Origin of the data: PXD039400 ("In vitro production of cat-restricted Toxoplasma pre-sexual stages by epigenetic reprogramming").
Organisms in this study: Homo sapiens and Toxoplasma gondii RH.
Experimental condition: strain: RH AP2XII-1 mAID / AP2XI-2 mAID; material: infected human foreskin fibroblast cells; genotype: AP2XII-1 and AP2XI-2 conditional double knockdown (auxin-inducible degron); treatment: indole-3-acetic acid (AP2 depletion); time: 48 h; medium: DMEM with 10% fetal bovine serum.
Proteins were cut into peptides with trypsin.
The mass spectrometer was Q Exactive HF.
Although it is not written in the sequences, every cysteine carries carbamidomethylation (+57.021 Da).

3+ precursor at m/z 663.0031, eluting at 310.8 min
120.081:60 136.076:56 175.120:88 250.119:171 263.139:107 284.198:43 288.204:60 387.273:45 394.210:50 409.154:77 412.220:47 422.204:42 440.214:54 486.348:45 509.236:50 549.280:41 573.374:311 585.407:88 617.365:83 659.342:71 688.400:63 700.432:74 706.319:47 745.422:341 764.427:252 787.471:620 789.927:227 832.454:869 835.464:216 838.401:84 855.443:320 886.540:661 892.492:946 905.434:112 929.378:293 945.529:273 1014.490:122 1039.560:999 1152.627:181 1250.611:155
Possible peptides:
#1 NYMAQVAEILSGDSVVLR + a sodium ion in place of a proton (+21.982 Da) (site open) - 0.90
From protein: Nuclease and tudor domain-containing protein (BN1205_035920, B9PNS2) | Position in protein: 333-350 | Taxon: Toxoplasma gondii | Measured neutral mass: 1985.987 Da
Fragment assignments:
- 136.076: immonium Y
- 175.120: y1
- 250.119: a2
- 288.204: y2
- 387.273: y3
- 409.154: b3
- 573.374: y5
- 688.400: y6
- 745.422: y7
- 789.927: y15²⁺
- 832.454: y8
- 855.443: y16²⁺
- 929.378: b8
- 945.529: y9